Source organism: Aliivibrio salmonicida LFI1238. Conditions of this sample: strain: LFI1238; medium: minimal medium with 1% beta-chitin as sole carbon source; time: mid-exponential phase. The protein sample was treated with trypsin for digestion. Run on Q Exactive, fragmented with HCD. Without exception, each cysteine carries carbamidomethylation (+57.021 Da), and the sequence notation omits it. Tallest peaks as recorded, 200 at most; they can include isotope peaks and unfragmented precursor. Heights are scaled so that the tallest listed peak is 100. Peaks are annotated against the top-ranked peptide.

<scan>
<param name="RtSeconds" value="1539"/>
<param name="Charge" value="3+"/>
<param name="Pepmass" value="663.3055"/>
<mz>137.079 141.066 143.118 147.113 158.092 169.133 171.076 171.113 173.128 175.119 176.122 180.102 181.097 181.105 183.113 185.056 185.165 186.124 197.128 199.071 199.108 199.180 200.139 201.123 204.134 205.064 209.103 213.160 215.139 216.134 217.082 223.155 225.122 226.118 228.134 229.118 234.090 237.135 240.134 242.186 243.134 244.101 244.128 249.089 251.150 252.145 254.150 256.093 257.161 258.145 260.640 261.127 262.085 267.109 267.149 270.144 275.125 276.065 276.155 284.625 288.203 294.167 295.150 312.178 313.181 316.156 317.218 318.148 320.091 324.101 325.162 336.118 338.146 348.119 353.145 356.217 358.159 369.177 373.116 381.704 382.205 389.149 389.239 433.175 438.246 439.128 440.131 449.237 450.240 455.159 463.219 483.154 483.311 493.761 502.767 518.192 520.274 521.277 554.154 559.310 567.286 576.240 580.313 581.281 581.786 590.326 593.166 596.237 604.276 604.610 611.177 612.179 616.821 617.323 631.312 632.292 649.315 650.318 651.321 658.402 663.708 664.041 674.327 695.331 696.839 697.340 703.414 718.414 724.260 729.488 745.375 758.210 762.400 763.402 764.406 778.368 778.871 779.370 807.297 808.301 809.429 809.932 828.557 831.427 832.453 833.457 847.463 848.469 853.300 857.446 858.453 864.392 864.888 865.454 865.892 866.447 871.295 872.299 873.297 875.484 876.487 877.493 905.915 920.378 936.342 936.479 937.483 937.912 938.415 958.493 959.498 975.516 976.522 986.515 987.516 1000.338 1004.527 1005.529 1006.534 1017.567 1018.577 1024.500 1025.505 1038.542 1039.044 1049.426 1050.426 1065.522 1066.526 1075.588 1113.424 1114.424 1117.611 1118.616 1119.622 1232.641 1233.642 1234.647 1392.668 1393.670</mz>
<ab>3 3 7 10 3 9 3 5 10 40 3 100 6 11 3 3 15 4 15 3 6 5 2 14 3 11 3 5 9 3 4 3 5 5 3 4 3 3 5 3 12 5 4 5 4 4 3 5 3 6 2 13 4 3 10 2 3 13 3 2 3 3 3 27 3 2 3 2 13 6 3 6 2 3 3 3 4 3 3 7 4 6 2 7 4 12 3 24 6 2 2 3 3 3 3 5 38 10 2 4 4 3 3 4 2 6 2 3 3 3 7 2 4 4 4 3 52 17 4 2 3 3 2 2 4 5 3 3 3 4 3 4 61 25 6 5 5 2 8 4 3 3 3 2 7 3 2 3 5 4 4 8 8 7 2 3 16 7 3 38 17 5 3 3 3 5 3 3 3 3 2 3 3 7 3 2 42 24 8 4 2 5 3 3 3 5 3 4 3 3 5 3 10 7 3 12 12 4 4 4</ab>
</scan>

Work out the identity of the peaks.
175.119: y1; 312.178: y2; 449.237: y3; 225.122: y3 2+; 520.274: y4; 260.640: y4 2+; 649.315: y5; 325.162: y5 2+; 762.400: y6; 381.704: y6 2+; 875.484: y7; 438.246: y7 2+; 1004.527: y8; 502.767: y8 2+; 1117.611: y9; 559.310: y9 2+; 1232.641: y10; 616.821: y10 2+; 1392.668: y11; 696.839: y11 2+; 778.368: y12 2+; 864.392: y14 2+; 937.912: y15 2+; 261.127: b2; 318.148: b3; 433.175: b4; 596.237: b5; 871.295: b7; 1113.424: b9; 158.092: y1-NH3; 294.167: y2-H2O; 295.150: y2-NH3; 631.312: y5-H2O; 632.292: y5-NH3; 316.156: y5-H2O 2+; 745.375: y6-NH3; 986.515: y8-H2O; 493.761: y8-H2O 2+; 905.915: y15-CH4SO 2+; 197.128: b2-CH4SO; 254.150: b3-CH4SO; 369.177: b4-CH4SO; 807.297: b7-CH4SO; 920.378: b8-CH4SO; 1049.426: b9-CH4SO; 201.123: DI-CO internal; 205.064: M[+15.9949]G internal; 209.103: AH internal; 215.139: IE-CO internal; 229.118: DI internal; 243.134: IE internal; 275.125: HH internal; 276.065: CD internal; 320.091: M[+15.9949]GD internal; 324.101: YC internal; 336.118: GDY internal; 338.146: EAH internal; 356.217: IEI internal; 358.159: DIE internal; 389.149: CDI internal; 439.128: DYC internal; 483.154: M[+15.9949]GDY internal; 518.192: CDIE internal; 554.154: DYCD internal; 176.122: y1 M+1; 313.181: y2 M+1; 382.205: y6 2+ M+1; 440.131: DYC internal M+1; 450.240: y3 M+1; 521.277: y4 M+1; 617.323: y10 2+ M+1; 650.318: y5 M+1; 651.321: y5 M+2; 697.340: y11 2+ M+1; 763.402: y6 M+1; 764.406: y6 M+2; 778.871: y12 2+ M+1; 779.370: y12 2+ M+2; 808.301: b7-CH4SO M+1; 864.888: y14 2+ M+1; 872.299: b7 M+1; 873.297: b7 M+2; 876.487: y7 M+1; 877.493: y7 M+2; 938.415: y15 2+ M+1; 987.516: y8-H2O M+1; 1005.529: y8 M+1; 1006.534: y8 M+2; 1050.426: b9-CH4SO M+1; 1114.424: b9 M+1; 1118.616: y9 M+1; 1119.622: y9 M+2; 1233.642: y10 M+1; 1234.647: y10 M+2; 1393.670: y11 M+1

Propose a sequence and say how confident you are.
1. IM[+15.9949]GDYCDIEIIEAHHR - near certain, 99%
Probably mixed in: FFEHIHNVHVVLKLEK (3+), giving 147.113: y1; 276.155: y2; 389.239: y3; 674.327: b5; 729.488: y6; 828.557: y7; 1024.500: b8